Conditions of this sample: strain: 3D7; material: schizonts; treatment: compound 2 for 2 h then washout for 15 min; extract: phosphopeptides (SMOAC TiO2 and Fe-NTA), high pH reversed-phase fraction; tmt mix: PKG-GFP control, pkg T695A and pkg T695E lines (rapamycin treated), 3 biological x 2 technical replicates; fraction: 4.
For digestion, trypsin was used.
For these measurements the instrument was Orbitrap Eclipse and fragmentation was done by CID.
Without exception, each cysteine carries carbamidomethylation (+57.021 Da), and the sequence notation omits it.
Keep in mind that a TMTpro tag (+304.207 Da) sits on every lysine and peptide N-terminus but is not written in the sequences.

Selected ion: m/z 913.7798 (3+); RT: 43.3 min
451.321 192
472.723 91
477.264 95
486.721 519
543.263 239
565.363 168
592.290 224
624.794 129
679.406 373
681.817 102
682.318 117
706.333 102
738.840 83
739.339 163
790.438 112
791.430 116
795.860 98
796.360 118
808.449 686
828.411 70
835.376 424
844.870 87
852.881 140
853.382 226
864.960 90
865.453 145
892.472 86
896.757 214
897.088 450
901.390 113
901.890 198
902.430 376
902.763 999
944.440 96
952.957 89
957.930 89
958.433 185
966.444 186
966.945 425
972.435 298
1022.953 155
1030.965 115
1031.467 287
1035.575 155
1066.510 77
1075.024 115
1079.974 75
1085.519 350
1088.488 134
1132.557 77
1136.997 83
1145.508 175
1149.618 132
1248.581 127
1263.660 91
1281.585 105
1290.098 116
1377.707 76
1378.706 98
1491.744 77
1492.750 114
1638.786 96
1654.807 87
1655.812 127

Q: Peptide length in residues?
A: 18 amino acid residues.

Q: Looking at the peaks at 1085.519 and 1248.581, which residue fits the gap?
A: The distance between the peaks is 163.062, which fits the residue mass of tyrosine (Y), 163.063.

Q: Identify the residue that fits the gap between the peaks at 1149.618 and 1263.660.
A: The difference is 114.042, which corresponds to asparagine (N), residue mass 114.043.

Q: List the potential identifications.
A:
  GDDNEHIYNNNNNIENNK [99%]

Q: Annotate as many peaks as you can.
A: 808.449 -> y(4); 486.721 -> b(6)^2; 966.945 -> b(14)^2 isotope; 835.376 -> b(5); 679.406 -> y(3); 1085.519 -> b(7); 972.435 -> b(6); 543.263 -> b(7)^2; 853.382 -> b(12)^2 isotope; 592.290 -> b(3); 901.890 -> b(13)-NH3^2 isotope; 451.321 -> y(1); 966.444 -> b(14)^2; 958.433 -> b(14)-NH3^2 isotope; 565.363 -> y(2); 1035.575 -> y(6); 852.881 -> b(12)^2; 1149.618 -> y(7); 624.794 -> b(8)^2; 1655.812 -> y(11) isotope; 1248.581 -> b(8); 796.360 -> b(11)^2 isotope; 682.318 -> b(9)^2 isotope; 1030.965 -> b(15)^2; 1492.750 -> y(10) isotope; 901.390 -> b(13)-NH3^2; 790.438 -> y(4)-H2O; 706.333 -> b(4); 681.817 -> b(9)^2; 1378.706 -> y(9) isotope; 795.860 -> b(11)^2; 944.440 -> a(6); 477.264 -> b(2); 1263.660 -> y(8); 957.930 -> b(14)-NH3^2; 1654.807 -> y(11); 738.840 -> b(10)^2; 1491.744 -> y(10); 1377.707 -> y(9)

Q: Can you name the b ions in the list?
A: b2, b3, b4, b5, b6, b7, b8, b9, b10, b11, b12, b14 and b15.

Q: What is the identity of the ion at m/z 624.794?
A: The peak at m/z 624.794 comes from b(8)^2, that is, the first 8 residues (GDDNEHIY), charge 2+.